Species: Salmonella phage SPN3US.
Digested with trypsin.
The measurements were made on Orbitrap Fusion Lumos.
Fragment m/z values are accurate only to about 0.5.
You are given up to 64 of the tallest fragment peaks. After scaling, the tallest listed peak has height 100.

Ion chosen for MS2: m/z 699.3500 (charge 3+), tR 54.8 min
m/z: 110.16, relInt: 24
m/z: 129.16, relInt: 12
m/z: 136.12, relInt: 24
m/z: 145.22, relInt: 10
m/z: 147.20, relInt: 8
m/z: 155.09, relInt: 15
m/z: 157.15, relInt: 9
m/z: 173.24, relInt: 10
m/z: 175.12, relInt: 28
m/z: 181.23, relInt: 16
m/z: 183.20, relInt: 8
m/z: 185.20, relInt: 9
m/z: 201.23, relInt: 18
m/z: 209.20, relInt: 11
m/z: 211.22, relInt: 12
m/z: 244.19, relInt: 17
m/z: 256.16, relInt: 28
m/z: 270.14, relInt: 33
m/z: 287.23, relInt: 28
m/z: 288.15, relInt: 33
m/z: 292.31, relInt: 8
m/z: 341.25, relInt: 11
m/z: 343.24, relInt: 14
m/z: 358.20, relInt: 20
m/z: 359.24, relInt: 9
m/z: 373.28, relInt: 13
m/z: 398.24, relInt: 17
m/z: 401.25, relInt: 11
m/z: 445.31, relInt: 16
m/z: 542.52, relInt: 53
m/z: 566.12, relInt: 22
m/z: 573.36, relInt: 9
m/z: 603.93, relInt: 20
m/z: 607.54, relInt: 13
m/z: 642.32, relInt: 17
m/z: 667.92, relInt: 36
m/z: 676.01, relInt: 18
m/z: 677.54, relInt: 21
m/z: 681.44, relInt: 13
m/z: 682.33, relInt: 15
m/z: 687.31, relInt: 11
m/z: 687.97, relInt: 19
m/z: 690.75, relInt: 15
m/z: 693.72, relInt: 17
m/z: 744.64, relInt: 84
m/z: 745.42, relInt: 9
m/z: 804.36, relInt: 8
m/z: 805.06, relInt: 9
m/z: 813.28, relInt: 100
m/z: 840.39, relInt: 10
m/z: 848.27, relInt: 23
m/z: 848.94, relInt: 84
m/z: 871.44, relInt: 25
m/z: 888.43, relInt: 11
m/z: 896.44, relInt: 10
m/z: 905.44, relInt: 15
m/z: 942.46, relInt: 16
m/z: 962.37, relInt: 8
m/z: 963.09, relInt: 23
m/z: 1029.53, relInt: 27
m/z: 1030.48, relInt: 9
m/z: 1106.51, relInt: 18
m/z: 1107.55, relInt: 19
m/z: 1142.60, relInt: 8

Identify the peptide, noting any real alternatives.
ATDIAHNC(cam)GLQQVDRLER (firm)

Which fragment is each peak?
175.12 -> y1 | 209.20 -> y3++ | 573.36 -> y4 | 607.54 -> y10++ | 687.31 -> y11++ | 744.64 -> y12++ | 813.28 -> y13++ | 542.52 -> y13+++ | 848.27 -> y14++ | 566.12 -> y14+++ | 905.44 -> y15++ | 603.93 -> y15+++ | 962.37 -> y16++ | 642.32 -> y16+++ | 676.01 -> y17+++ | 173.24 -> b2 | 288.15 -> b3 | 401.25 -> b4 | 840.39 -> b15++ | 157.15 -> y1-H2O | 155.09 -> b2-H2O | 270.14 -> b3-H2O | 287.23 -> y4++ or y2-NH3 | 693.72 -> precursor-H2O+++ | 110.16 -> imm(H)